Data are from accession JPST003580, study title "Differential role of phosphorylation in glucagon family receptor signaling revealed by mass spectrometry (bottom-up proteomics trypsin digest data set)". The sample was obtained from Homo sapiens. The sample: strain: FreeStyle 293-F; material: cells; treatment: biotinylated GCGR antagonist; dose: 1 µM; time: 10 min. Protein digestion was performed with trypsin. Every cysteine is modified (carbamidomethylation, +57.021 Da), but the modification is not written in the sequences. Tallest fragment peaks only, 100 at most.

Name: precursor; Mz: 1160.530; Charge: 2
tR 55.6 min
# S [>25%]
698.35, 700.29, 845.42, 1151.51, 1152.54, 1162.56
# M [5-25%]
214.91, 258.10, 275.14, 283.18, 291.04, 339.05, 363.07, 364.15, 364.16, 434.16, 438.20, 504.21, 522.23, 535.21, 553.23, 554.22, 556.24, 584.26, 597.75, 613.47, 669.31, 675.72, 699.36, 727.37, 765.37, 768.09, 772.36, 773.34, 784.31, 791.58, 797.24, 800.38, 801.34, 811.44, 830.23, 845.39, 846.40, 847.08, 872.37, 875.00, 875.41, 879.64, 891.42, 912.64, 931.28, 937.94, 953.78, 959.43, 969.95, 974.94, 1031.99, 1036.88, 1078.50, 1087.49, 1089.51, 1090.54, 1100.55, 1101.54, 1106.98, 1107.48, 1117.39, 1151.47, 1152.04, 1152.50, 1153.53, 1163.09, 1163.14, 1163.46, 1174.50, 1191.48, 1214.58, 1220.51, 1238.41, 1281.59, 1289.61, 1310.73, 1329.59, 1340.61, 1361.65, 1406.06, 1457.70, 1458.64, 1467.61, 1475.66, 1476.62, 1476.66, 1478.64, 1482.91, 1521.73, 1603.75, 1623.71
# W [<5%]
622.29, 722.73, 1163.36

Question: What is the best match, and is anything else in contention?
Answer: KPGAGDTAFPGTGGFSATFDYQQ
Match confidence: 0.99

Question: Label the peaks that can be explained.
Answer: 845.42 is b9, 698.35 is b8, 700.29 is y5, 1152.54 is prec-NH3++ M+1, 1151.51 is prec-H2O++, 1078.50 is b22-H2O++, 1361.65 is b15, 801.34 is y6, 872.37 is y7, 1100.55 is b12, 535.21 is y4-H2O, 275.14 is y2, 283.18 is b3, 553.23 is y4, 1152.04 is prec-NH3++, 1603.75 is b18-NH3, 784.31 is y6-NH3, 554.22 is int(FDYQ), 1476.66 is y14 M+1, 1087.49 is b22++, 1475.66 is y14, 1458.64 is y14-NH3, 438.20 is y3, 1214.58 is b14, 875.41 is b19-H2O++, 1220.51 is y11

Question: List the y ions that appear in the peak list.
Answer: y2, y3, y4, y5, y6, y7, y11 and y14.